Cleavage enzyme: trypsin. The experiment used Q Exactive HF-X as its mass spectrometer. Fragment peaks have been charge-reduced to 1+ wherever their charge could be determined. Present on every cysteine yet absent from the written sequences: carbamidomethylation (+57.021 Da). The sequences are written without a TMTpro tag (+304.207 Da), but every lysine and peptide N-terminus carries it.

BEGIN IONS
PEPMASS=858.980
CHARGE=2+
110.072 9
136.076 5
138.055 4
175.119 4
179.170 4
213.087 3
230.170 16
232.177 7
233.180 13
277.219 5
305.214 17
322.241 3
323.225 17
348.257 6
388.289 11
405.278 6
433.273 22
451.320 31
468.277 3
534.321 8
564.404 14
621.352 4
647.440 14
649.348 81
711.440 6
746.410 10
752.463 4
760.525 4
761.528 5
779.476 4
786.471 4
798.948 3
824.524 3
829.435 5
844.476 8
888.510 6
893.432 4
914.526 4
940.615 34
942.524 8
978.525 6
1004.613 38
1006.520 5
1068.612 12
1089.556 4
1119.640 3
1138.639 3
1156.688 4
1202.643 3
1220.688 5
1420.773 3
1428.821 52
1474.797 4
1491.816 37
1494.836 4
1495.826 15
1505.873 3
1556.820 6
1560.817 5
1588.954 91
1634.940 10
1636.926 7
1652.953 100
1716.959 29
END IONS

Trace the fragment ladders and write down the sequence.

Precursor m/z 858.980, charge 2+, neutral mass 1715.945 Da.

Start at 19.018 (water plus a proton) and follow the y series from the C-terminus:
y1 451.320: +432.302 = K(+304.21)
y2 564.404: +113.084 = L/I
y3 711.440: +147.036 = M(+15.99)
y4 824.524: +113.084 = L/I
y6 1068.612: +244.088 = a gap that may be D + E, or M(+15.99) + P (this step gives no order)
Delta (MH+ - last y): 648.34 = residues left unassigned

The b ions, taken from the N-terminus, build up from a proton (1.007):
b1 433.273: +432.266 = Q with the terminal +304.21
b2 534.321: +101.048 = T
b3 649.348: +115.027 = D
b5 893.432: +244.084 = a gap that may be D + E, or M(+15.99) + P (this step gives no order)
b6 1006.520: +113.088 = L/I
Gap between the last b ion and the whole peptide (MH+, less water): 692.42 = residues left unassigned

Reading, N- to C-terminus: QTD[244.084]LM[Oxidation]LK (unresolved stretches are given as masses). Mass does not tell L from I, so L stands for either.

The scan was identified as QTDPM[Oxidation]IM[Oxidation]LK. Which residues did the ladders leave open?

244.084: PM[Oxidation], 244.088 by calculation
Calculated mass 1715.945 Da; observed 1715.945 Da.

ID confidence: 0.99
Assignments: {"b3": 649.348, "y6-64": 1004.613, "y1": 451.320, "precursor": 1716.959, "b1": 433.273, "intact tag": 305.214, "y3-64": 647.440, "y2": 564.404, "y6": 1068.612, "b2": 534.321, "b6-64": 942.524, "a6": 978.525, "a1": 405.278, "y3": 711.440, "y8-64": 1220.688, "b5-64": 829.435, "b6": 1006.520, "y4-64": 760.525, "b7-64": 1089.556, "b5": 893.432, "a3": 621.352, "b8-64": 1202.643, "y4": 824.524, "y7-64": 1119.640}